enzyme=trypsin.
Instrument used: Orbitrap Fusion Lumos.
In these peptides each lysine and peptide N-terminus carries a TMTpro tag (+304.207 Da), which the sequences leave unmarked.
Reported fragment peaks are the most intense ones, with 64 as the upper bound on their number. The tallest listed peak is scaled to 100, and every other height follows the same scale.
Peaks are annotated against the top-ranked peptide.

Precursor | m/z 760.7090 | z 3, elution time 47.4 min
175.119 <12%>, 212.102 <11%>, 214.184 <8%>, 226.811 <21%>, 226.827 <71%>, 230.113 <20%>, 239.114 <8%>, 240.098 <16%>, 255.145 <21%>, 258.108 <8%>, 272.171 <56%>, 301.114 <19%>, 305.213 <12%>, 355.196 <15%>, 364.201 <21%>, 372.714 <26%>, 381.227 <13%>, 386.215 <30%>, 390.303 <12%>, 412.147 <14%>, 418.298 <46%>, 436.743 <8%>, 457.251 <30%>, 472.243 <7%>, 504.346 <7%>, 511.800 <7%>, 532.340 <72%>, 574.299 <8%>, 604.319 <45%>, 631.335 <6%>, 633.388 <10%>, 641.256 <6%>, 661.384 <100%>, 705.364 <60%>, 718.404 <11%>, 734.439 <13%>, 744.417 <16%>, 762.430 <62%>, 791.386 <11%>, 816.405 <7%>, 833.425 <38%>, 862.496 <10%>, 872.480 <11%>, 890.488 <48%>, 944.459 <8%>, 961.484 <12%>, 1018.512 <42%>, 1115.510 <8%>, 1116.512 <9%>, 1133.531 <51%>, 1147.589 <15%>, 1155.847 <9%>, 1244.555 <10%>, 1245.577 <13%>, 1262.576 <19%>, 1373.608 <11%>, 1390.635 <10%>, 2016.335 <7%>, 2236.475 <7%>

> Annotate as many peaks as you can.
661.384 [b3]; 532.340 [b2]; 762.430 [b4]; 705.364 [y6]; 272.171 [y2]; 1133.531 [y10]; 890.488 [b5]; 418.298 [b1]; 604.319 [y5]; 1018.512 [y9]; 833.425 [y7]; 386.215 [y3]; 457.251 [y4]; 255.145 [y2-17]; 230.113 [TQ internal]; 301.114 [N[Deamidated]GQ internal]; 1262.576 [y11]; 744.417 [b4-18]; 240.098 [QE-18 internal]; 1147.589 [b7]; 734.439 [a4]; 305.213 [whole tag]; 175.119 [y1]; 961.484 [y8]; 390.303 [a1]; 212.102 [NP internal]; 872.480 [b5-18]; 1373.608 [y12-17]; 1390.635 [y12]; 633.388 [a3]; 1244.555 [y11-18]; 862.496 [a5]; 1116.512 [y10-17]; 258.108 [QE internal]; 944.459 [y8-17]; 816.405 [y7-17]; 504.346 [a2]; 472.243 [y8-18^2]

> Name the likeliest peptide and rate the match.
1. LNETQQEN[Deamidated]GQQTFANPR (99%)

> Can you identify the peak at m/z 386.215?
At m/z 386.215: y3, corresponding to the last 3 residues (NPR), charge 1+.

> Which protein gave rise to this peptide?
DNA ligase (ligA, Q6MRL9), residues 200 to 216.